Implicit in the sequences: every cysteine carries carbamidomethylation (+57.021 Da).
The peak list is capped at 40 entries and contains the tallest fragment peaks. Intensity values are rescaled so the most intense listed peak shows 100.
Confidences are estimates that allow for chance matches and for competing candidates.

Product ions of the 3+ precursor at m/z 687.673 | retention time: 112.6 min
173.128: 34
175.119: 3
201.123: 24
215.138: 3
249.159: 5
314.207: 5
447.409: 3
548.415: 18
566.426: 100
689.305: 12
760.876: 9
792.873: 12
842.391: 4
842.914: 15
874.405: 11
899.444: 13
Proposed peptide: SLLYSDITRP[+15.9949]GGNMYTTR (30%)
Measured neutral mass: 2059.997 Da
Fragment matches:
175.119: y1
792.873: y14++
874.405: y15++
201.123: b2
314.207: b3
173.128: a2

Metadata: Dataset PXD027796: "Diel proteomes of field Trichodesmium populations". Experimental condition: organism: Trichodesmium; material: colonies of mixed morphology; setting: open ocean surface, subtropical Atlantic; extract: SDS protein extract, tryptic digest. Digested with trypsin. Instrument of acquisition: Q Exactive HF.